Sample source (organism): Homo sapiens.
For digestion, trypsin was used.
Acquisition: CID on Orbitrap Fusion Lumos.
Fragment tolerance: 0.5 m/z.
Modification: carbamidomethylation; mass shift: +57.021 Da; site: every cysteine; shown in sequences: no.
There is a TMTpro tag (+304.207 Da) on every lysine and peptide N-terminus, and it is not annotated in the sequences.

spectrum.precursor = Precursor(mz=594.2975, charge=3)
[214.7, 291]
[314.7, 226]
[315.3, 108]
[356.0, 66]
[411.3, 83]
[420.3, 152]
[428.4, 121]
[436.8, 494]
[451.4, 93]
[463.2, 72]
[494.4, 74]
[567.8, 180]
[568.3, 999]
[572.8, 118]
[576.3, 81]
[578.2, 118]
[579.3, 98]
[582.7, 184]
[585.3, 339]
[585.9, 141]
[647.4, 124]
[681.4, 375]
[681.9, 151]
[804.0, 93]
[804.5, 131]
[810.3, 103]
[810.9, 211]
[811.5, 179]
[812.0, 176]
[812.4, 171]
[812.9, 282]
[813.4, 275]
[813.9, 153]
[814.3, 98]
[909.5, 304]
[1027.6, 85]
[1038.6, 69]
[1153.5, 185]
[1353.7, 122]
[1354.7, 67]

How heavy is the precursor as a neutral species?
1779.871 Da. Working: subtract the proton mass 1.00728 from the m/z, then multiply by 3.

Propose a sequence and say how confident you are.
DLGGFDEDAEPRR
Confidence in the match: high

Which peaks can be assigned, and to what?
- 436.8: y7^2
- 681.4: y12^2
- 909.5: b6
- 214.7: y3^2
- 314.7: y5^2
- 1153.5: b8
- 567.8: y9^2
- 420.3: b1
- 647.4: b4
- 1353.7: b10
- 428.4: y3 or y7-NH3^2
- 804.0: b12^2
- 411.3: y3-NH3
- 494.4: y8^2
- 1038.6: b7
- 1354.7: b10+i

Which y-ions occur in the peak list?
y3, y5, y7, y8, y9 and y12.

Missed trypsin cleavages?
1 skipped, after R12.